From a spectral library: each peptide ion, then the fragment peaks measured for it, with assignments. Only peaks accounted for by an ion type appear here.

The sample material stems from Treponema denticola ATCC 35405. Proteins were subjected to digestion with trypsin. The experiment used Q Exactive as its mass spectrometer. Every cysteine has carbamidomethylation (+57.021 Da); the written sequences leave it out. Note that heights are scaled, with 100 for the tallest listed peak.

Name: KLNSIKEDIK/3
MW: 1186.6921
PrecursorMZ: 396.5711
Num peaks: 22
129.102 100 y(1)-H2O
130.086 34 y(1)-NH3
147.113 45 y(1)
225.159 4 b(2)-NH3
242.186 6 b(2)
260.197 23 y(2)
297.156 6 int LNS-H2O
315.166 7 int LNS
339.204 4 b(3)-NH3
355.162 3 int KED-H2O
373.172 8 int KED
375.225 3 y(3)
425.255 3 b(4)-H2O
426.233 5 b(4)-NH3
443.263 2 b(4)
456.245 2 b(8)-NH3 2+
458.263 3 int SIKE
486.255 6 y(4)-H2O
504.267 5 y(4)
556.349 2 b(5)
632.363 5 y(5)
832.476 2 y(7)
Posterior probability: 99%

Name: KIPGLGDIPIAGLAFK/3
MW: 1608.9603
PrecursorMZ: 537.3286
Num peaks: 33
120.081 25 imm(F)
129.102 63 y(1)-H2O
130.086 13 y(1)-NH3
147.113 23 y(1)
228.134 2 int GLG
242.150 27 int IAG
242.186 6 b(2)
268.165 12 y(5) 2+
276.171 2 y(2)-H2O
282.180 9 int PIA
286.138 5 int LGD
294.181 20 y(2)
313.187 17 int AGLA
325.187 12 int PGLG
339.203 12 int PIAG
343.159 6 int GLGD
365.218 16 y(3)
381.249 6 int IPGL
396.259 2 b(4)
408.754 9 y(8) 2+
440.213 100 int PGLGD
452.286 8 int PIAGL
478.302 5 y(4)
535.327 13 y(5)
553.297 13 int PGLGDI
606.361 43 y(6)
636.367 2 y(13) 2+
653.400 4 a(7)
681.392 27 b(7)
719.448 15 y(7)
766.482 8 a(8)
794.477 7 b(8)
816.497 20 y(8)
Posterior probability: 99%